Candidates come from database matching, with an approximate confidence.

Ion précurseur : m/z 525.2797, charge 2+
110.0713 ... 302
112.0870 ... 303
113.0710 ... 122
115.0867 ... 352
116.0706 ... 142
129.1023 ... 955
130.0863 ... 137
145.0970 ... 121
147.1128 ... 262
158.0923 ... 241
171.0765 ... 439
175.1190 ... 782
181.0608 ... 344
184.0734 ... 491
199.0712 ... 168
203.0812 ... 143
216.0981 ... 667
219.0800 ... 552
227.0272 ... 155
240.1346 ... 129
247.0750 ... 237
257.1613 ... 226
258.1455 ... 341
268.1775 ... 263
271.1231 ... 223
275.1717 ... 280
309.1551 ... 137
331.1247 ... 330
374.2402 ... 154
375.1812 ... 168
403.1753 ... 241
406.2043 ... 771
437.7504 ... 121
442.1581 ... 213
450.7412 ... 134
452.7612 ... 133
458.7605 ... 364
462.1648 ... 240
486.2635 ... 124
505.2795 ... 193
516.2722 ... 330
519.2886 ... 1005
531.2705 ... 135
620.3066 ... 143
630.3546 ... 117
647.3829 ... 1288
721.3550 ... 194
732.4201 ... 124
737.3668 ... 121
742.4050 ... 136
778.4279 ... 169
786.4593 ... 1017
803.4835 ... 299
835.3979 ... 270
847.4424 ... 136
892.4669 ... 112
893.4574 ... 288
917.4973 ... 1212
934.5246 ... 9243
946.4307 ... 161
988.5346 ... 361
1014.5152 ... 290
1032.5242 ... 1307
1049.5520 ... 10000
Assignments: imm. R-NH3 at 112.0870, y1-NH3 at 158.0923, y1 at 175.1190, a2 at 219.0800, IGS-H2O internal at 240.1346, b2 at 247.0750, IGS internal at 258.1455, a3 at 375.1812, b3 at 403.1753, y4 at 406.2043, y8-H2O++ at 458.7605, precursor-H2O++ at 516.2722, y5 at 519.2886, b4 at 531.2705, y6-NH3 at 630.3546, y6 at 647.3829, y7-NH3 at 786.4593, y7 at 803.4835, y8-NH3 at 917.4973, y8 at 934.5246, precursor at 1049.5520
Leading candidate: DMRKIGSSR
Est. probability: 99%
Error: +0.1 ppm; Matched intensity: 72%; Cleavages seen: 6 of 8; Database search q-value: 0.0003; Protein match: DNA replication licensing factor MCM4 (MCM4, P33991); Location: 716-724; Taxon: Homo sapiens; Observed mass: 1048.545 Da

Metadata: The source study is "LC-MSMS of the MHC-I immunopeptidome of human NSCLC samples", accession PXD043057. This one is from Homo sapiens. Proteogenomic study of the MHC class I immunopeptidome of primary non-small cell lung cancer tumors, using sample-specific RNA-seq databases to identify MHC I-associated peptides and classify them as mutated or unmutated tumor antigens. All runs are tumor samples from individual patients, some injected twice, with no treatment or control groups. Sample conditions: material: lung tumor tissue; clinical group: non-small cell lung carcinoma; extract: MHC class I immunoprecipitation (W6/32), eluted peptides. No digest: the peptides were measured without adding a protease. MS instrument: orbitrap.